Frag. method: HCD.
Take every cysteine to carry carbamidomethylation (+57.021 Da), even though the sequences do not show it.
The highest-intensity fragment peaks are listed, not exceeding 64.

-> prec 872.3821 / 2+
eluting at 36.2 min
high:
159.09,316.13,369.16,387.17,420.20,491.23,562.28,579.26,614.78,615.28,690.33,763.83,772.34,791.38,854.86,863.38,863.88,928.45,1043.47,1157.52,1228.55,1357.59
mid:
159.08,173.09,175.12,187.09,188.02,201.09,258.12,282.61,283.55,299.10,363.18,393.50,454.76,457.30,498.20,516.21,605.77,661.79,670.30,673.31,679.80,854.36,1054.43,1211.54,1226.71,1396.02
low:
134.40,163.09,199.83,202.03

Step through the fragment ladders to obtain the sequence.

Precursor: m/z 872.3821; charge: 2+; neutral mass: 1742.750 Da.

The y series goes from the C-terminus, and its starting value is water plus a proton (19.018):
y1 175.12: +156.10 = R
y3 363.18: +188.06 = a gap consistent with G + M, or S + T
y4 420.20: +57.02 = G
y5 491.23: +71.03 = A
y6 562.28: +71.05 = A
y7 690.33: +128.05 = Q
y8 791.38: +101.05 = T
y9 928.45: +137.07 = H
y10 1043.47: +115.02 = D
y11 1157.52: +114.05 = N
y12 1228.55: +71.03 = A
y13 1357.59: +129.04 = E
Gap from the last y ion to MH+: 386.17 = a stretch of undetermined residues

b series from the N-terminal end, starting value H+ (1.007):
b2 201.09: +200.08 = a gap consistent with A + E
b3 387.17: +186.08 = W
b4 516.21: +129.04 = E
b? 1054.43: +538.22 = a stretch of undetermined residues

Putting the steps together: [gap 200.08]WEANDHTQAAG[gap 188.06]R. This is not a full sequence.

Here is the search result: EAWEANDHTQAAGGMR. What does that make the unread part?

200.08: EA, 200.080 by calculation
188.06: GM, 188.062 by calculation
The peptide's calculated mass is 1742.743 Da.

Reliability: 99%
Peaks accounted for: 175.12 [y(1) +R], 363.18 [y(3) +GM], 420.20 [y(4) +G], 491.23 [y(5) +A], 562.28 [y(6) +A], 690.33 [y(7) +Q], 791.38 [y(8) +T], 928.45 [y(9) +H], 1043.47 [y(10) +D], 1157.52 [y(11) +N], 579.26 [y(11)++], 1228.55 [y(12) +A], 614.78 [y(12)++], 1357.59 [y(13) +E], 772.34 [y(14)++ +W], 201.09 [b(2) +EA], 387.17 [b(3) +W], 516.21 [b(4) +E], 1054.43 [b(9)], 673.31 [y(7)-NH3], 1211.54 [y(12)-NH3], 605.77 [y(12)-H2O++], 670.30 [y(13)-H2O++], 763.83 [y(14)-NH3++], 369.16 [b(3)-H2O], 498.20 [b(4)-H2O], 173.09 [a(2)], 863.38 [precursor-H2O++], 863.88 [precursor-NH3++], 258.12 [internal AW], 316.13 [internal WE], 159.09 [Imm-W]